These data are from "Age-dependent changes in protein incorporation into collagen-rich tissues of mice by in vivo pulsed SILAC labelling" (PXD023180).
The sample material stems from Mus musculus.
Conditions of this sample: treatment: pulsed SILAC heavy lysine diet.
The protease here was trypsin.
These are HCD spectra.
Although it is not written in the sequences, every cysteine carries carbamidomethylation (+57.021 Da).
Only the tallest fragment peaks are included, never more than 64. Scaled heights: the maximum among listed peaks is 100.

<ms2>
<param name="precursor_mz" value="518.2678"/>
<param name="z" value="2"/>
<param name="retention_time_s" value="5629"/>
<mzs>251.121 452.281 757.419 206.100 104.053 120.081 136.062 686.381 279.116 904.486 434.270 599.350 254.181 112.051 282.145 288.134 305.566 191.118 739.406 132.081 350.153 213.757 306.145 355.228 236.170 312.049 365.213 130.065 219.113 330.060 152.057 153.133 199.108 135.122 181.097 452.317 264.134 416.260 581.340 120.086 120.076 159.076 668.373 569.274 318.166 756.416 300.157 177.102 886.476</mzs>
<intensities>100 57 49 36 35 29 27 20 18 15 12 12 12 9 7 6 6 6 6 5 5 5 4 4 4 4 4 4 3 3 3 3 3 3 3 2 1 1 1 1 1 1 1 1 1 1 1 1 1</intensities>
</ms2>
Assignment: MFASFPTTK(+6.02)
Reliability: 0.99
PTMs: a heavy SILAC label on K9; Molecular formula: C42[13C]6H72N10O13S; Intensity explained: 78%; Cleavages seen: 8 of 8; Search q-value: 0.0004; Stretches of unproven order: none
Peak annotations:
- 153.133: y1
- 254.181: y2
- 355.228: y3
- 452.281: y4
- 599.350: y5
- 686.381: y6
- 757.419: y7
- 904.486: y8
- 279.116: b2
- 350.153: b3
- 135.122: y1-H2O
- 236.170: y2-H2O
- 434.270: y4-H2O
- 581.340: y5-H2O
- 668.373: y6-H2O
- 739.406: y7-H2O
- 886.476: y8-H2O
- 251.121: a2
- 159.076: AS internal
- 181.097: PT-H2O internal
- 191.118: FA-CO internal
- 199.108: PT internal
- 219.113: FA internal
- 282.145: PTT-H2O internal
- 288.134: FAS-H2O internal
- 300.157: PTT internal
- 306.145: FAS internal
- 104.053: M immonium
- 120.081: F immonium